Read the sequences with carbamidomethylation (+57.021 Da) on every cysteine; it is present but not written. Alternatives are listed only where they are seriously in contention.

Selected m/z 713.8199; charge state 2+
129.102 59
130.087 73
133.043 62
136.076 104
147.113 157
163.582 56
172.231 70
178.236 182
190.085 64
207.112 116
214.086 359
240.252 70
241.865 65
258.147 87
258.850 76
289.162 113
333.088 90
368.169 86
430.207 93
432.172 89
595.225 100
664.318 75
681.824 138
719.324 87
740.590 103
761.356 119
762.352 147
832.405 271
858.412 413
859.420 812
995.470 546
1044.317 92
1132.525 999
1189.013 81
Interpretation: FM(ox)HYIDEEAQK
Confidence: very high, 99%
Alternative assignments: none
Modifications: oxidation on M2; Formula: C63H91N15O21S; Calculated mass: 1425.6235 Da; Error: +1.2 ppm; Bonds covered: 5 of 10; Taxon: Trichoplusia ni; Order not shown by the fragments: F1-M2, D6-Q10
Peak annotations:
  129.102 y1-H2O
  130.087 y1-NH3
  136.076 immonium Y
  147.113 y1
  258.147 y2-NH3
  432.172 b3
  595.225 b4
  681.824 precursor-CH4SO^2
  719.324 y6
  832.405 y7
  995.470 y8
  1132.525 y9

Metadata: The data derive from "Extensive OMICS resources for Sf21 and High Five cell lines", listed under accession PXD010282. The study's record names Spodoptera frugiperda and Trichoplusia ni. Recorded for this sample: strain: High Five; material: cells; extract: tryptic peptides, high pH reversed-phase prefractionated; method: MaxQuant Andromeda peak list, HCD FTMS. Enzyme: trypsin. Multiply charged fragments may be listed at their singly charged m/z, since the data were charge-deconvoluted.